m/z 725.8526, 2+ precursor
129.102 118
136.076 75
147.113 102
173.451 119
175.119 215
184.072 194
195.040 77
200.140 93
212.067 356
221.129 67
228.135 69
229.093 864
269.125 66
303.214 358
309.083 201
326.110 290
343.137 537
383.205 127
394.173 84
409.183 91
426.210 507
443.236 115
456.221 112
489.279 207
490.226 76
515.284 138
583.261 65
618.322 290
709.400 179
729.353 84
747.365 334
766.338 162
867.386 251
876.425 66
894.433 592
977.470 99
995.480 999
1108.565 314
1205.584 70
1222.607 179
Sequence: NNNLTFEEADRK
ID confidence: very high, 99%
Modifications: none; Elemental formula: C60H95N19O23; Theoretical neutral mass: 1449.6848 Da; Backbone bonds with an ion: 9 of 11; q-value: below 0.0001; From protein: 1-deoxy-D-xylulose 5-phosphate reductoisomerase (dxr, Q8R622); Protein positions: 291-302; Organism: Fusobacterium nucleatum; Observed mass: 1449.691 Da; Residues whose order the peaks leave open: A9-D10
Fragment annotation:
129.102 118 y1-H2O
136.076 75 ?
147.113 102 y1
173.451 119 ?
175.119 215 ?
184.072 194 ?
195.040 77 ?
200.140 93 int. NL-CO
212.067 356 b2-NH3
221.129 67 ?
228.135 69 int. NL
229.093 864 b2
269.125 66 ?
303.214 358 y2
309.083 201 ?
326.110 290 b3-NH3
343.137 537 b3
383.205 127 ?
394.173 84 ?
409.183 91 ?
426.210 507 ?
443.236 115 ?
456.221 112 b4
489.279 207 y4
490.226 76 ?
515.284 138 ?
583.261 65 ?
618.322 290 y5
709.400 179 ?
729.353 84 y6-H2O
747.365 334 y6
766.338 162 ?
867.386 251 ?
876.425 66 y7-H2O
894.433 592 y7
977.470 99 y8-H2O
995.480 999 y8
1108.565 314 y9
1205.584 70 y10-NH3
1222.607 179 y10

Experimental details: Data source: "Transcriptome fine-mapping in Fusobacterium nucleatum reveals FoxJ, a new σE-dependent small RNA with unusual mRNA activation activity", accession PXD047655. Source species: Fusobacterium nucleatum subsp. nucleatum ATCC 23726. Sample conditions: strain: ATCC 23726; material: cells; genome: NZ_CP028109.1. Proteolytic enzyme: trypsin. Fragmentation by HCD; spectra measured on Orbitrap Fusion.